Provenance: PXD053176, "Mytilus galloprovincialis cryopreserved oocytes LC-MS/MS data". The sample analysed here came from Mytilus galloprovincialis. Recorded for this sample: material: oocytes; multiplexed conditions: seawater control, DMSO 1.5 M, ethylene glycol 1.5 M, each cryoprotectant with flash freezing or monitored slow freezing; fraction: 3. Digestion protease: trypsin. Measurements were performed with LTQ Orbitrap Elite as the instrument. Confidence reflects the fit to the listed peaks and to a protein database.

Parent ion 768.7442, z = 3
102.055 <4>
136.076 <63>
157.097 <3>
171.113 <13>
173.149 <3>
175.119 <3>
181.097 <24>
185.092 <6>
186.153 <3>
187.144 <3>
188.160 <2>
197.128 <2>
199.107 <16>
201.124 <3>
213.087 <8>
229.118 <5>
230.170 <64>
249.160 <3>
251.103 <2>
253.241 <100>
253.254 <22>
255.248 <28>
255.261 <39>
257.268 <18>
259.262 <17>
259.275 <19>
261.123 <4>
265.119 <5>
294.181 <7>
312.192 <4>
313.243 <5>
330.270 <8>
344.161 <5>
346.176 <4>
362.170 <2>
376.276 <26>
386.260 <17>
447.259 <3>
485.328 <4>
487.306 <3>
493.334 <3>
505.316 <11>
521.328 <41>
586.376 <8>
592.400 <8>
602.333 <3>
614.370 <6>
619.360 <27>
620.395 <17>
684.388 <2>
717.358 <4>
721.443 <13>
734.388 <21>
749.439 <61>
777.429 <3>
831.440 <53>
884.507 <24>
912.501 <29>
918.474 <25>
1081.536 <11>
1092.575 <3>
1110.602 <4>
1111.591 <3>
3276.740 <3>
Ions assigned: 102.06 -> imm E, 136.08 -> imm Y, 157.10 -> internal SP-CO, 171.11 -> internal PT-CO, 181.10 -> internal PT-H2O, 185.09 -> internal SP, 199.11 -> internal PT, 201.12 -> internal VE-CO, 213.09 -> internal PD, 229.12 -> internal VE, 230.17 -> cleaved tag, 251.10 -> internal YS, 261.12 -> internal YP, 294.18 -> internal PTL-H2O, 312.19 -> internal PTL, 344.16 -> internal YPT-H2O, 362.17 -> internal YPT, 376.28 -> y1, 487.31 -> y2-H2O, 493.33 -> a2, 505.32 -> y2, 521.33 -> b2, 586.38 -> internal K(tmt)VE, 592.40 -> a3, 602.33 -> y3-NH3, 619.36 -> y3, 620.40 -> b3, 717.36 -> y4-NH3, 721.44 -> a4, 734.39 -> y4, 749.44 -> b4, 831.44 -> y5, 884.51 -> a5, 912.50 -> b5, 918.47 -> y6, 1081.54 -> y7, 1110.60 -> b7
Best match: YK(tmt)VEYPTLYSPDNEK(tmt) 99%
Modifications: a TMT 6/10/11-plex tag on K2 and a TMT 6/10/11-plex tag on K15; Precursor error: +0.7 ppm; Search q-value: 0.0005; Protein: Glutathione S-transferase 3, mitochondrial (MGAL_10B073118, A0A8B6FZP1); Order not fixed by the main ion series: Y1-K2, P6-T7